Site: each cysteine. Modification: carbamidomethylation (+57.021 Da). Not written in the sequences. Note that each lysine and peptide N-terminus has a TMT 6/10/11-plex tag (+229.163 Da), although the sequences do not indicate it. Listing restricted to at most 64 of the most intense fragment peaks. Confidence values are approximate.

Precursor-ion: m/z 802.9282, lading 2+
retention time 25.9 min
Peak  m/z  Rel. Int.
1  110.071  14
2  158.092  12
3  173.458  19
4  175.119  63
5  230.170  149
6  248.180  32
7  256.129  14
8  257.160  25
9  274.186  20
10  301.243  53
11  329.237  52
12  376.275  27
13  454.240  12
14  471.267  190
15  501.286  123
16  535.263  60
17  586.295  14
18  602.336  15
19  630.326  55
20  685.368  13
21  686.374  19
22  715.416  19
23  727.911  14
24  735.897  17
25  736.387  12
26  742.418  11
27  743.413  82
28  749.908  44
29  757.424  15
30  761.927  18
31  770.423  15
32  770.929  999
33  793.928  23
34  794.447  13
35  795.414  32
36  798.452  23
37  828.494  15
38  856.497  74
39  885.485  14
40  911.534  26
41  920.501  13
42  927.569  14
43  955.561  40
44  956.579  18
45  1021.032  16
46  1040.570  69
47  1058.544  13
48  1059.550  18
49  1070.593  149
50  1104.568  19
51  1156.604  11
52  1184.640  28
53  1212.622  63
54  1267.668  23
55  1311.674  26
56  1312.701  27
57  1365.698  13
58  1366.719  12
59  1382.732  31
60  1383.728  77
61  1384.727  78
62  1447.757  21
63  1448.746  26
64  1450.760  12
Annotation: y1 at 175.119, y2 at 274.186, y5 at 535.263, y10 at 1104.568, b1 at 329.237, b3 at 501.286, b4 at 630.326, b5 at 743.413, b6 at 856.497, b7 at 955.561, b8 at 1070.593, b10 at 1184.640, y1-NH3 at 158.092, y2-NH3 at 257.160, y5-CH4SO at 471.267, y6-CH4SO at 586.295, y9-CH4SO at 911.534, y10-CH4SO at 1040.570, y12-CH4SO at 1212.622, b11-CH4SO at 1267.668, a1 at 301.243, a4 at 602.336, a5 at 715.416, a7 at 927.569, prec-CH4SO²⁺ at 770.929, prec-H2O²⁺ at 793.928, cleaved tag at 230.170
Ranking:
* VGDELLVDGGM[+15.9949]VR (99%)
Chemical formula: C65[13C]4H118N17[15N]O23S | Mass error: -1.5 ppm | Explained intensity: 75% | Backbone bonds with an ion: 10 of 12 | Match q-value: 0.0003

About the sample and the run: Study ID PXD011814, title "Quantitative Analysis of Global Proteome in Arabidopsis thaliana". The biological source of the sample is Arabidopsis thaliana. Recorded for this sample: material: seedling. Cleaved with trypsin. Mass spectrometer: Q Exactive. Fragmentation method: HCD.